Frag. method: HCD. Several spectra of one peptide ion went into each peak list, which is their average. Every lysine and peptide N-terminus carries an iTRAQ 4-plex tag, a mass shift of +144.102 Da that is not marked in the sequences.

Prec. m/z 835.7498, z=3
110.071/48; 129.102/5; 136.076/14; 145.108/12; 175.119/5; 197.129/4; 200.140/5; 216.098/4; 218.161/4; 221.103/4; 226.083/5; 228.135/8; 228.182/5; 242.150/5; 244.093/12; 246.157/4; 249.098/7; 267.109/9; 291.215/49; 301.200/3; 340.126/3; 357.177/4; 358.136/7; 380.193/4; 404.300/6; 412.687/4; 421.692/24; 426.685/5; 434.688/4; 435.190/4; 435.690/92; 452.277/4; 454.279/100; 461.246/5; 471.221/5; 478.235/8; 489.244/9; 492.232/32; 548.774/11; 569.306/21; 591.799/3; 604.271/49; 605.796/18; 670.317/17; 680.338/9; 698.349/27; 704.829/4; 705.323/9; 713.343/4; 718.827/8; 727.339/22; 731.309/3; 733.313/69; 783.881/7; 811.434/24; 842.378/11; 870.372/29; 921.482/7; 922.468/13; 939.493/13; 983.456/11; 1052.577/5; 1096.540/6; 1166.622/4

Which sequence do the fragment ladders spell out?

Precursor record: m/z 835.7498 | charge 3+ | neutral mass 2504.228 Da.

The y series goes from the C-terminus, and its starting value is water plus a proton (19.018):
y1 291.215: +272.197 = K(+144.10)
y2 454.279: +163.064 = Y
y3 569.306: +115.027 = D
y4 698.349: +129.043 = E
y5 811.434: +113.085 = L/I
y6 939.493: +128.059 = Q
y7 1052.577: +113.084 = L/I
y8 1166.622: +114.045 = N
The gap from the last y ion to the whole peptide (MH+) is 1338.61, which corresponds to an unresolved gap

b ions in order from the N-terminus, measured from a proton (1.007):
b1 246.157: +245.150 = T with the terminal +144.10
b3 489.244: +243.087 = possibly D + Q, or E + N, or G + W (order not shown)
b4 604.271: +115.027 = D
b5 733.313: +129.042 = E
b6 870.372: +137.059 = H
b7 983.456: +113.084 = L/I
b8 1096.540: +113.084 = L/I

Across the two ladders, b 1096.540 to the complement of y 1166.622: 243.08 = possibly D + Q, or E + N (order not shown)

Result: T<gap 243.087>DEHLL<gap 243.08>NLQLEDYK, incomplete where a mass is shown. Each L may be isoleucine.

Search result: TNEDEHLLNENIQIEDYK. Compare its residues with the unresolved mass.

- NE: calculated 243.086, observed 243.087
- NE: calculated 243.086, observed 243.08
Total: 2504.227 Da calculated, 2504.228 Da from the precursor.

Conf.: 0.99
Annotated peaks: 454.28 = y2 | 435.69 = b6^2 | 733.31 = b5 | 604.27 = b4 | 291.22 = y1 | 110.07 = immonium H | 492.23 = b7^2 | 870.37 = b6 | 698.35 = y4 | 811.43 = y5 | 727.34 = b11^2 | 569.31 = y3 | 605.80 = b9^2 | 670.32 = b10^2 | 136.08 = immonium Y | 922.47 = y6-17 | 939.49 = y6 | 145.11 = cleaved tag | 244.09 = int NE | 548.77 = b8^2 | 983.46 = b7 | 842.38 = a6 | 267.11 = int EH | 489.24 = b3 | 705.32 = a5 | 680.34 = y4-18 | 718.83 = b11-17^2 | 228.14 = int LN | 358.14 = int NEN | 921.48 = y6-18 | 783.88 = b12^2 | 249.10 = int EH-18 | 1096.54 = b8 | 1052.58 = y7 | 200.14 = int LN-28 | 242.15 = int IQ | 226.08 = int NE-18 | 426.69 = b6-18^2 | 471.22 = int LNEN | 461.25 = a3 | 246.16 = b1 | 216.10 = int NE-28 | 380.19 = int EHL | 218.16 = a1 | 357.18 = int LNE | 1166.62 = y8 | 340.13 = int NEN-18